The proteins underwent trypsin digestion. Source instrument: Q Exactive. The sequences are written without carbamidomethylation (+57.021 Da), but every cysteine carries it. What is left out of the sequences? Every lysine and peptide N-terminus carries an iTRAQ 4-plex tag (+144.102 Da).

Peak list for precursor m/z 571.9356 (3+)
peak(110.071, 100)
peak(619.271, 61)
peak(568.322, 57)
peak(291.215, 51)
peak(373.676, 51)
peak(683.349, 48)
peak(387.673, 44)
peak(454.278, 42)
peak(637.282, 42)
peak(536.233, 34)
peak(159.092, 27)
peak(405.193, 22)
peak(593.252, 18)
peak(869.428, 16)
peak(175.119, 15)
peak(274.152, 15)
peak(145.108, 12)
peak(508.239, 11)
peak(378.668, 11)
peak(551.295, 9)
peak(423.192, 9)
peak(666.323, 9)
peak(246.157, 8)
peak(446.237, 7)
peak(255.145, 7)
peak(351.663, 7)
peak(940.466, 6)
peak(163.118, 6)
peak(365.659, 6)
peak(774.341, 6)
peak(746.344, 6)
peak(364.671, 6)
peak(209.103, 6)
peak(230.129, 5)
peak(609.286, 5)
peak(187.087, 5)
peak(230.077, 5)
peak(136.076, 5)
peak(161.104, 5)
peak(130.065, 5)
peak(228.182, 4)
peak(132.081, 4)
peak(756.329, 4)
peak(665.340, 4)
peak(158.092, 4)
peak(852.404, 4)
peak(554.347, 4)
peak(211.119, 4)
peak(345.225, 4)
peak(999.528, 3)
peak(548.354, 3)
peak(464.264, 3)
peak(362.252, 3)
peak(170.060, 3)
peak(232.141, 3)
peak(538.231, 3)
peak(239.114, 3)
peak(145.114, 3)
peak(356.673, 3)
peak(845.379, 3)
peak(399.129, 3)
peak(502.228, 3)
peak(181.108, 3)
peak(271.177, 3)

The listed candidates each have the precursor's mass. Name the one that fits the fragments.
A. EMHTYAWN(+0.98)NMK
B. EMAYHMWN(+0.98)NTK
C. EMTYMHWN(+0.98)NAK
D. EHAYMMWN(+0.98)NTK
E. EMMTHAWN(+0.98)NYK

E, i.e. EMMTHAWN(+0.98)NYK. Matched ions (b and y): 3 for A, 3 for B, 4 for C, 2 for D and 14 for E.

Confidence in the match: 0.98
Explained peaks: 291.22 -> y1 +K, 454.28 -> y2 +Y, 568.32 -> y3 +N, 683.35 -> y4 +N(+0.98), 869.43 -> y5 +W, 940.47 -> y6 +A, 274.15 -> b1 +E, 405.19 -> b2 +M, 536.23 -> b3 +M, 637.28 -> b4 +T, 774.34 -> b5 +H, 387.67 -> b5++, 845.38 -> b6 +A, 423.19 -> b6++, 551.30 -> y3-NH3, 665.34 -> y4-H2O, 666.32 -> y4-NH3, 852.40 -> y5-NH3, 619.27 -> b4-H2O, 756.33 -> b5-H2O, 378.67 -> b5-H2O++, 246.16 -> a1, 508.24 -> a3, 609.29 -> a4, 746.34 -> a5, 181.11 -> int HA-CO, 209.10 -> int HA, 211.12 -> int TH-CO, 230.08 -> int N(+0.98)N, 239.11 -> int TH, 110.07 -> H immonium, 136.08 -> Y immonium, 159.09 -> W immonium, 145.11 -> cleaved tag